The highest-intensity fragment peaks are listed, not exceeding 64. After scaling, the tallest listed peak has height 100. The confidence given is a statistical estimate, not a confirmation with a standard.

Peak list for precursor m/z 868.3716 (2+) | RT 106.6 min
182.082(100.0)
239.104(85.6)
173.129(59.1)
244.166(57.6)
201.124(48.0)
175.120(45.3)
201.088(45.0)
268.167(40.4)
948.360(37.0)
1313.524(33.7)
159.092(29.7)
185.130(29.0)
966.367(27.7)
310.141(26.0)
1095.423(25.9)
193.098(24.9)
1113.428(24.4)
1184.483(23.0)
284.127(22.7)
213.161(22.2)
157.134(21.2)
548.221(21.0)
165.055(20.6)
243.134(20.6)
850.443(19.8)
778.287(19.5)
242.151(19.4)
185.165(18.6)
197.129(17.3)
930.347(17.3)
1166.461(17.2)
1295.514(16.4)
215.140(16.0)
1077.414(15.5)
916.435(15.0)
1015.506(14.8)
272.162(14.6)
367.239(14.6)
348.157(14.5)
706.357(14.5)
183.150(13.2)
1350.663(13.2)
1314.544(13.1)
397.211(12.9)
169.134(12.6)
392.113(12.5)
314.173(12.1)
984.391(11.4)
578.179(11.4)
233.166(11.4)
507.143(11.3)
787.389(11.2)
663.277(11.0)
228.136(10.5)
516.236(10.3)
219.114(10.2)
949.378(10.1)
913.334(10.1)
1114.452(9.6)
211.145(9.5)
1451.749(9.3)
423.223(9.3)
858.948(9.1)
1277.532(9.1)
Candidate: SLADEM(ox)DSTFAELAGY
P(correct): 99%
Other possibilities: none
Chemical formula: C74H110N16O30S
Calculated monoisotopic mass: 1734.7294 Da
Precursor error: -0.5 ppm
Share of listed intensity explained: 55%
Backbone bonds with an ion: 9 of 15
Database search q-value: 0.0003
Organism: Bombyx mori
Neutral mass: 1734.729 Da
Order not fixed by the main ion series: S1-L2, D4-E5, M6-T9, F10-A11
Annotation: y1 +Y = 182.082; y2 +G = 239.104; y3 +A = 310.141; y4 +L = 423.223; b2 +SL = 201.124; b3 +A = 272.162; b5 +DE = 516.236; b9 = 966.367; b11 +FA = 1184.483; b12 +E = 1313.524; b9-H2O = 948.360; b11-H2O = 1166.461; b12-H2O = 1295.514; a2 = 173.129; a3 = 244.166; int. LA-CO = 157.134; int. LA = 185.130; int. AE = 201.088; int. EL-CO = 215.140; int. FA = 219.114; int. LAG = 242.151; int. EL = 243.134; int. AEL = 314.173; int. FAE = 348.157; int. DEM(ox) = 392.113; int. DEM(ox)D = 507.143

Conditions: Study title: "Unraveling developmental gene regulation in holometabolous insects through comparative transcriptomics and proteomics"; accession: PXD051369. Derived from Bombyx mori. Conditions of this sample: material: whole animal; time: pupa, day 3 post-pupation; stage: pupa. Proteins were proteolysed with trypsin. MS/MS on Orbitrap Exploris 480, fragmentation by HCD.